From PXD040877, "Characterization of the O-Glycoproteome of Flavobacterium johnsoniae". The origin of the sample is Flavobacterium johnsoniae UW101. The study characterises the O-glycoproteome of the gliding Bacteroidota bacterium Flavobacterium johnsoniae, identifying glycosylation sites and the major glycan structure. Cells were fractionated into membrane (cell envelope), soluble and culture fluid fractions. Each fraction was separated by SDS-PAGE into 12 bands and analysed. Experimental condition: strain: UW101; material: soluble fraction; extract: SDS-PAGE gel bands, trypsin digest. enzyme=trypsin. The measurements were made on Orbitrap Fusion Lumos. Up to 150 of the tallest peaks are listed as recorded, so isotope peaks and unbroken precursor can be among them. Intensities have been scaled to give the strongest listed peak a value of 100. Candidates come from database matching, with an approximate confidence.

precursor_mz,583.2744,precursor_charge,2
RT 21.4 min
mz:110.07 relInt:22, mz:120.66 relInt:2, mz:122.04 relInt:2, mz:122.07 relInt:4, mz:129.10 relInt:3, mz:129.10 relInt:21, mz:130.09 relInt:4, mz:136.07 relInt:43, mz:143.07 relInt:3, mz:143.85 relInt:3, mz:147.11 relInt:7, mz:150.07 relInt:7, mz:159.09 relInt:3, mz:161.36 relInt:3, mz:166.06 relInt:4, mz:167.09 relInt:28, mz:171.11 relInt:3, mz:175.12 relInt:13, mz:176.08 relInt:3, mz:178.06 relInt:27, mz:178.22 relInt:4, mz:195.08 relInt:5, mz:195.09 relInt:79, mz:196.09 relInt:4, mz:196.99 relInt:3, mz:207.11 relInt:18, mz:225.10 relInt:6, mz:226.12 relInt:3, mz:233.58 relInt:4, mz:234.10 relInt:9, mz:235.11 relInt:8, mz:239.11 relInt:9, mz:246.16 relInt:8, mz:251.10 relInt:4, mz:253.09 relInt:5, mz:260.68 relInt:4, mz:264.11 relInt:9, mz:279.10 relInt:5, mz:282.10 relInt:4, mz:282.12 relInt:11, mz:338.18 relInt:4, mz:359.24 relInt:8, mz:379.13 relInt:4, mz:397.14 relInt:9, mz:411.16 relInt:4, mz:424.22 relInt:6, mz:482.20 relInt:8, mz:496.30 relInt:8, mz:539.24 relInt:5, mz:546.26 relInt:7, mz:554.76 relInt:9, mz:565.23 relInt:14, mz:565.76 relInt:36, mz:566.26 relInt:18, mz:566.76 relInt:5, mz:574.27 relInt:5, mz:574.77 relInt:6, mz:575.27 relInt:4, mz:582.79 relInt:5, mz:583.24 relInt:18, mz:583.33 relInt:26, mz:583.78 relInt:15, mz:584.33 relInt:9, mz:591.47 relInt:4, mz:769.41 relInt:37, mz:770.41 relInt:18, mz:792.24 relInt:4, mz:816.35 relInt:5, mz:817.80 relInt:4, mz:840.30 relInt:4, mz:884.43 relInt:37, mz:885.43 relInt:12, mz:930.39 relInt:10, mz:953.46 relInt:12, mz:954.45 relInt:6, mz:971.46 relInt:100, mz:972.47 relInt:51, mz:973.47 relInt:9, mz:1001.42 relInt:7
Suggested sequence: GHSDWSHIAR
Match probability: 99%
Molecular formula: C50H72N18O15 | Calculated mass: 1164.5425 Da | Precursor mass error: -7.0 ppm | Explained intensity: 54% | Species: Flavobacterium johnsoniae | Residues the ladder does not order: W5-S6
Assigned peaks:
m/z 175.12: y(1)
m/z 246.16: y(2)
m/z 359.24: y(3)
m/z 496.30: y(4)
m/z 769.41: y(6)
m/z 884.43: y(7)
m/z 971.46: y(8)
m/z 554.76: y(9)^2
m/z 195.09: b(2)
m/z 282.12: b(3)
m/z 397.14: b(4)
m/z 953.46: y(8)-18
m/z 264.11: b(3)-18
m/z 379.13: b(4)-18
m/z 167.09: a(2)
m/z 574.27: prec-18^2
m/z 225.10: HS internal
m/z 338.18: SHI internal
m/z 110.07: Imm-H
m/z 159.09: Imm-W
m/z 196.09: b(2) isotope
m/z 574.77: prec-18^2 isotope
m/z 575.27: prec-18^2 2nd isotope
m/z 770.41: y(6) isotope
m/z 885.43: y(7) isotope
m/z 972.47: y(8) isotope
m/z 973.47: y(8) 2nd isotope
Another precursor seems to contribute: YANNYDYNK/2 at m/z 582.75, with y(1) 147.11, b(2) 235.11, y(3) 424.22, y(4) 539.24, y(6) 816.35, y(7) 930.39, y(8) 1001.42